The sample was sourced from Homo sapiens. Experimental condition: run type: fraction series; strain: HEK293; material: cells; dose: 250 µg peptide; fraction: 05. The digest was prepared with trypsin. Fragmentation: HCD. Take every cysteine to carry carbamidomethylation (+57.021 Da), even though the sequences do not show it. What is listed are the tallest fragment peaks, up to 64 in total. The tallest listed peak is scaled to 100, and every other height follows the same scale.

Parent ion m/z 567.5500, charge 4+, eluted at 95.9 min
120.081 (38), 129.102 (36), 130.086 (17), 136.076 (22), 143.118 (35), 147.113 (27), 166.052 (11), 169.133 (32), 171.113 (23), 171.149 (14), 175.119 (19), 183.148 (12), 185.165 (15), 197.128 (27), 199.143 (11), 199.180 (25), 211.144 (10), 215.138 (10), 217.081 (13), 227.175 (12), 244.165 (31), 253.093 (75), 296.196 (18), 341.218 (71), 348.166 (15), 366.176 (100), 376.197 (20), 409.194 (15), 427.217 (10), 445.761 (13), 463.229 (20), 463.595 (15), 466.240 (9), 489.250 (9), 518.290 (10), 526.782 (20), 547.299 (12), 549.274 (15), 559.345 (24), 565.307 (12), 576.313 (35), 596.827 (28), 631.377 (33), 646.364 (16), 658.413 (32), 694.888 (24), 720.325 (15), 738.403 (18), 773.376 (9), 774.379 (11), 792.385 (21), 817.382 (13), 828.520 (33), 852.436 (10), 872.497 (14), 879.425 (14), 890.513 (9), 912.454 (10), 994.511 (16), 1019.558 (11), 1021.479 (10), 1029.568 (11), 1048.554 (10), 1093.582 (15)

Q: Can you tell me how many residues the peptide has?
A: It contains 20 residues.

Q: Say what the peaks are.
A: 129.102 is y1-H2O, 130.086 is y1-NH3, 147.113 is y1, 169.133 is internal PV-CO, 171.113 is y3++, 171.149 is internal VV-CO, 183.148 is internal IP-CO, 197.128 is internal PV, 199.143 is internal VV, 211.144 is internal IP, 215.138 is internal IT, 217.081 is internal TD, 244.165 is y2, 253.093 is b2, 296.196 is internal PVV, 341.218 is y3, 348.166 is b3-H2O, 366.176 is b3, 427.217 is internal PITD, 463.229 is b4, 463.595 is y12+++, 489.250 is y8-NH3++, 547.299 is y9++, 576.313 is b5, 596.827 is y10++, 646.364 is y11++, 694.888 is y12++, 774.379 is b7-H2O, 792.385 is b7, 879.425 is b8, 994.511 is y8, 1093.582 is y9

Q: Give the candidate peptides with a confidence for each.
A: DHIPITDSPVVVQQHM(+15.99)LPPK
Match confidence: 0.99

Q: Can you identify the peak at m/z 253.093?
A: Identity of m/z 253.093: b2 - the first 2 residues (DH), charge 1+.